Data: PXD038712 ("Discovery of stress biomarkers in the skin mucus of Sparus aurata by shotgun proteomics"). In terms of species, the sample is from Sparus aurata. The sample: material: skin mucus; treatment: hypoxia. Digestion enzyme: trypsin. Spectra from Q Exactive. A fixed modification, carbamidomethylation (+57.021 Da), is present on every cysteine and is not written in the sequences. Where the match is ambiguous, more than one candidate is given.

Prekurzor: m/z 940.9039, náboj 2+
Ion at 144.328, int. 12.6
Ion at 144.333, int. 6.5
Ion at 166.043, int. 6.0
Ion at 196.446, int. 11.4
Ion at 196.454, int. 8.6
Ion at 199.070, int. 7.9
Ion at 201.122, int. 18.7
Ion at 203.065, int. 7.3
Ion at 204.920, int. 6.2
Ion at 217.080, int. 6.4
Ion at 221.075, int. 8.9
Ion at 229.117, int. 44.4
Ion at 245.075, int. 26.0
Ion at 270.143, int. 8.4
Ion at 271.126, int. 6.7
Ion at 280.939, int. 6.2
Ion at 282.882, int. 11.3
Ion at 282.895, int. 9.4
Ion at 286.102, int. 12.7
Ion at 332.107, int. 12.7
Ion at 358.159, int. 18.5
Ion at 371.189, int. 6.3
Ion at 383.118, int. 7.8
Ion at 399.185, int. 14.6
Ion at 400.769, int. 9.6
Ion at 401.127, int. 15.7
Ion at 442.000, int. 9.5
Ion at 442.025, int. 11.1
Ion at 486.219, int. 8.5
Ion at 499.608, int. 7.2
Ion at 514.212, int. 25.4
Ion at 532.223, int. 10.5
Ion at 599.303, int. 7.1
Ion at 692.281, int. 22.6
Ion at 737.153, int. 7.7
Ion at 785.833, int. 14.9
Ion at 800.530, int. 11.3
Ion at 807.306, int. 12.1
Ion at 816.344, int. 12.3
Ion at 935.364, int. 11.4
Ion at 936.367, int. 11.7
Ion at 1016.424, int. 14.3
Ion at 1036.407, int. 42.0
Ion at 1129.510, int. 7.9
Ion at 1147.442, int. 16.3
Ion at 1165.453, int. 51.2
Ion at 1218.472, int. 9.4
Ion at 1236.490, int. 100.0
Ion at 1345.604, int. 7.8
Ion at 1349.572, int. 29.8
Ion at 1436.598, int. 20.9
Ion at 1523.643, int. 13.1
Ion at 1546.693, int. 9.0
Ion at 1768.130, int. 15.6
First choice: IDESSLAETQDREADSD
Probability correct: 99%
Formula: C73H117N21O37
Mass error: +0.7 ppm
Backbone bonds with an ion: 12 of 16
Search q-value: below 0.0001
Measured neutral mass: 1879.793 Da
Order not shown by the fragments: I1-D2, E13-D15, S16-D17
Peak identities: internal-ES-H2O 199.070; a2 201.122; y2-H2O 203.065; internal-ES 217.080; y2 221.075; b2 229.117; internal-DE 245.075; internal-DES 332.107; b3 358.159; b5-H2O 514.212; b5 532.223; y6 692.281; y7 807.306; y8 935.364; y8 M+1 936.367; y9 1036.407; y10-H2O 1147.442; y10 1165.453; y11-H2O 1218.472; y11 1236.490; b12 1345.604; y12 1349.572; y13 1436.598; y14 1523.643